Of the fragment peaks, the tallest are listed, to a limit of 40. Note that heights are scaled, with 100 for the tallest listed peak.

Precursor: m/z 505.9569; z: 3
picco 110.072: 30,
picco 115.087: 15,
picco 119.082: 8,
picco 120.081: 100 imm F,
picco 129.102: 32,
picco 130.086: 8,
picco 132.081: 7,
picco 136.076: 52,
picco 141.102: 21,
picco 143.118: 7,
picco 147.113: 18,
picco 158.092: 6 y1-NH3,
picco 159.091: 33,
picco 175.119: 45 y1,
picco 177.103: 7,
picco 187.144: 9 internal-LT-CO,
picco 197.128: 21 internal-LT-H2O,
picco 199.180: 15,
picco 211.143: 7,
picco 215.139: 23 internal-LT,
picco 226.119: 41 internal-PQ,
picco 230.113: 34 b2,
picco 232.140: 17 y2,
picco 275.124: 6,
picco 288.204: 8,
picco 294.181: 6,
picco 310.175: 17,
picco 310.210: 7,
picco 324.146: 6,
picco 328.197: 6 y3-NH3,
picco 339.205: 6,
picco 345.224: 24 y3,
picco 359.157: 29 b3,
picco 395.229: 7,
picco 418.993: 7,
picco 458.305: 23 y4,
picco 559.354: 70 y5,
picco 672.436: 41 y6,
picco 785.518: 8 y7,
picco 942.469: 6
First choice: TQEFPQILTLIGR - near certain
Formula: C69H114N18O20; Calculated mass: 1514.8457 Da; Explained intensity: 59%; Backbone bonds with an ion: 9 of 12; Source protein: Endoplasmic reticulum aminopeptidase 1 (ERAP1, Q9NZ08); Species: Homo sapiens; Observed mass: 1514.849 Da

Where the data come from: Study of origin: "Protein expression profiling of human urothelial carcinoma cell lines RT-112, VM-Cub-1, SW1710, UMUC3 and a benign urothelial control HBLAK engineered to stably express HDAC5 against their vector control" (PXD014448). Source species: Homo sapiens. Cells lysed in urea/thiourea/CHAPS buffer, proteins stacked in acrylamide gel, in-gel trypsin digestion; label-free LC-MS on Ultimate 3000 RSLC with 2 h gradient and Q Exactive Plus, data-dependent top10; MaxQuant LFQ. Recorded for this sample: strain: RT-112; material: cultured cells; genotype: empty vector control; health: urothelial carcinoma; medium: DMEM GlutaMAX with 10% fetal calf serum. Proteins were proteolysed with trypsin. Note that fragmentation was by HCD.